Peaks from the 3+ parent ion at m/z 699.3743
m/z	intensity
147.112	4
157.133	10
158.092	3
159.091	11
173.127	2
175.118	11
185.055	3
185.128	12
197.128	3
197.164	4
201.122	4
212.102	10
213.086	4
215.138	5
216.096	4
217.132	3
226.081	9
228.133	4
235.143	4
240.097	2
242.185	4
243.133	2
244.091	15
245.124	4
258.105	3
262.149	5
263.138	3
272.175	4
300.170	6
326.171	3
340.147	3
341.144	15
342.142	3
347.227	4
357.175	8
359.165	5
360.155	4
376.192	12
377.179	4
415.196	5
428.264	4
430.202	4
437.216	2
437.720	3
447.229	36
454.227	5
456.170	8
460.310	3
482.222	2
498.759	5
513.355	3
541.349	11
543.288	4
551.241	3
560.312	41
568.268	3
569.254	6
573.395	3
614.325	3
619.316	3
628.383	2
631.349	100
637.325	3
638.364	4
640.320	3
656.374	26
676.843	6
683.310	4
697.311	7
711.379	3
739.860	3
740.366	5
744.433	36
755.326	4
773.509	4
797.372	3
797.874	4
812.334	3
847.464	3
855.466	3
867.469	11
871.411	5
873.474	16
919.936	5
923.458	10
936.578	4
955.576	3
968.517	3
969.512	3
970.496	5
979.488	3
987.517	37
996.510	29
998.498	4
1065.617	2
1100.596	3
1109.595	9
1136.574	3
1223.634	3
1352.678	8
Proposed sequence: KIWLDPNEINEIALANSR (secure)
Modified residues: none
Elemental formula: C93H150N26O29
Precursor error: -2.4 ppm
Share of listed intensity explained: 80%
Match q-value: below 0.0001
Protein: Ribosomal protein L19 (PHATRDRAFT_30262, B7GAA5)
Stretches of unproven order: K1-I2, P6-N7
Ions assigned: y6 = 631.349 | y5 = 560.312 | y9 = 987.517 | y4 = 447.229 | y7 = 744.433 | b8 = 996.510 | b5 = 656.374 | y8 = 873.474 | int PNE = 341.144 | int NE = 244.091 | int IA = 185.128 | y3 = 376.192 | b7 = 867.469 | W immonium = 159.091 | b4 = 541.349 | y1 = 175.118 | int IA-CO = 157.133 | int PN = 212.102 | b9 = 1109.595 | int NE-H2O = 226.081 | int DPNE = 456.170 | int NEI = 357.175 | b11 = 1352.678 | int PNEINE = 697.311 | b11 2+ = 676.843 | int IW = 300.170 | int WLD = 415.196 | y3-NH3 = 359.165 | int PNEI = 454.227 | b8 2+ = 498.759 | y9-NH3 = 970.496 | y2 = 262.149 | int EI-CO = 215.138 | int NE-CO = 216.096 | int IW-CO = 272.175 | b2 = 242.185 | y2-NH3 = 245.124 | b5-H2O = 638.364 | y5-NH3 = 543.288 | int IN = 228.133 | b3 = 428.264 | int DP = 213.086 | y4-NH3 = 430.202 | y6-NH3 = 614.325 | int PNEIN = 568.268 | y10 = 1100.596 | y1-NH3 = 158.092 | a4 = 513.355 | b10 = 1223.634 | y9-H2O = 969.512 | y8-H2O = 855.466 | b8-NH3 = 979.488 | a8 = 968.517 | int LDP = 326.171 | int EI = 243.133 | a5 = 628.383

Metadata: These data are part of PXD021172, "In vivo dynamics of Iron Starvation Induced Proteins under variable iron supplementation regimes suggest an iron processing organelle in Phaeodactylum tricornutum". Organism: Phaeodactylum tricornutum. Sample details: material: cells. The digesting enzyme was trypsin. Which instrument? Q Exactive Plus.